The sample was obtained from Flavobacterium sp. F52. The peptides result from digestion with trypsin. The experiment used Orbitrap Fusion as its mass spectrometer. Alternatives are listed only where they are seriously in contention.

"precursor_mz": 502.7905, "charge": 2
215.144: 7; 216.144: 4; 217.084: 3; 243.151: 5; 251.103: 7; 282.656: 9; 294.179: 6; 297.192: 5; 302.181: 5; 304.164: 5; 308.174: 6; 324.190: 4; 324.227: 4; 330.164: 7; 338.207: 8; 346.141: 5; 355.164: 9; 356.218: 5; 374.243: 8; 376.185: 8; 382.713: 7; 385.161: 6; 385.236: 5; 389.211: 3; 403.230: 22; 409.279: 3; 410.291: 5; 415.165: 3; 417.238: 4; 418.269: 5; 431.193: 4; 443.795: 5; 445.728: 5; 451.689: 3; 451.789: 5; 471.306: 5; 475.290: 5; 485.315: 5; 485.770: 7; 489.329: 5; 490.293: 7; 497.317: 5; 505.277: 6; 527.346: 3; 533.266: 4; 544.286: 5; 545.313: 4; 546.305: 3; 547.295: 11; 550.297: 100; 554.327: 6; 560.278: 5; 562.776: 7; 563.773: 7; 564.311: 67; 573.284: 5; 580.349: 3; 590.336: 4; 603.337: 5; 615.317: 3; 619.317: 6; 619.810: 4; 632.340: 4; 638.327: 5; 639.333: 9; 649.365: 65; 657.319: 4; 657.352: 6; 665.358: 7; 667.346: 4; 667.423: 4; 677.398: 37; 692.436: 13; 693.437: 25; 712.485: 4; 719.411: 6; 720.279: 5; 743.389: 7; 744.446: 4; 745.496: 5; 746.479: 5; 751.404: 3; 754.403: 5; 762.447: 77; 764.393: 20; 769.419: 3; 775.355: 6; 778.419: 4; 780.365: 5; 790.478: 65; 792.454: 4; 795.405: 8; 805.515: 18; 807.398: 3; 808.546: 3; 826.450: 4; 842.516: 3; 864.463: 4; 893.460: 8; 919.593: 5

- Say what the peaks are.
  {"304.164": "y2+", "403.230": "y3+", "550.297": "y4+", "649.365": "y5+", "762.447": "y6+", "356.218": "b3+", "533.266": "y4-NH3+", "632.340": "y5-NH3+", "744.446": "y6-H2O+", "338.207": "b3-H2O+", "376.185": "int(FVE)"}

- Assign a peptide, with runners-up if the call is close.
  EILVFVER
Probability: 0.99

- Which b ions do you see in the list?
  b3.

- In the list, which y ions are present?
  y2, y3, y4, y5 and y6.

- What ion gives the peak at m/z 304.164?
  The ion y2+ gives the peak at m/z 304.164; it corresponds to the last 2 residues (ER), charge 1+.